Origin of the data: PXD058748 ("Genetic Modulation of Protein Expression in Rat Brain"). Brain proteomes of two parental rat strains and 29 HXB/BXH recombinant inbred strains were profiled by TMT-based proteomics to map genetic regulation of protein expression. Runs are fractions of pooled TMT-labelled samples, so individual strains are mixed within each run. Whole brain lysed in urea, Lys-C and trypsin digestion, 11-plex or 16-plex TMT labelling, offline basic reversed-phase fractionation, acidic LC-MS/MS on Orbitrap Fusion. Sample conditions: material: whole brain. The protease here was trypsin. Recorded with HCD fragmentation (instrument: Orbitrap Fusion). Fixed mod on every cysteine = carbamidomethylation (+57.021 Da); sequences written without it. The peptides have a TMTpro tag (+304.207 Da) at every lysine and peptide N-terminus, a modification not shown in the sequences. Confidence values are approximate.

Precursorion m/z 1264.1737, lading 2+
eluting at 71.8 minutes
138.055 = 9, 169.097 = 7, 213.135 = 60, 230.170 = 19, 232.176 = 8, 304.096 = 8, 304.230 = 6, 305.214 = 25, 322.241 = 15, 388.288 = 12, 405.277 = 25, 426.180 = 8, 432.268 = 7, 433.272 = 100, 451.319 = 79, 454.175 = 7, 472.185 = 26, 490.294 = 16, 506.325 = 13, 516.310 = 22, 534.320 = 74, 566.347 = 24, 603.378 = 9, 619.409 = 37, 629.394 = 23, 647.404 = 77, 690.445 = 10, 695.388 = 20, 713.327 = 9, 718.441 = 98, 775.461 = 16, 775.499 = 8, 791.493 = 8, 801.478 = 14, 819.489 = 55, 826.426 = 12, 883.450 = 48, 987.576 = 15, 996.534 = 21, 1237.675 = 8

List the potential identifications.
QTLATPAMGDIQIGMEDK
Probability: 99%
Other possibilities: none in contention

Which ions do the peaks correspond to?
y1 +K: 451.319
y2 +D: 566.347
y3 +E: 695.388
y4 +M: 826.426
y5 +G: 883.450
y6 +I: 996.534
y8 +IQ: 1237.675
b1 +Q: 433.272
b2 +T: 534.320
b3 +L: 647.404
b4 +A: 718.441
b5 +T: 819.489
b7 +PA: 987.576
b2-H2O: 516.310
b3-H2O: 629.394
b5-H2O: 801.478
a1: 405.277
a2: 506.325
a3: 619.409
a4: 690.445
a5: 791.493
internal PA: 169.097
internal MGD: 304.096
internal PAMGD: 472.185
cleaved tag: 305.214

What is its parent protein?
Regulating synaptic membrane exocytosis protein 1 (Rims1, Q9JIR4), residues 1455 to 1472.

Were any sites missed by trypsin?
Missed cleavages: none.

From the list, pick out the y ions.
y1, y2, y3, y4, y5, y6 and y8.

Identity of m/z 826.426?
The peak at m/z 826.426 is y4: the last 4 residues (MEDK), charge 1+.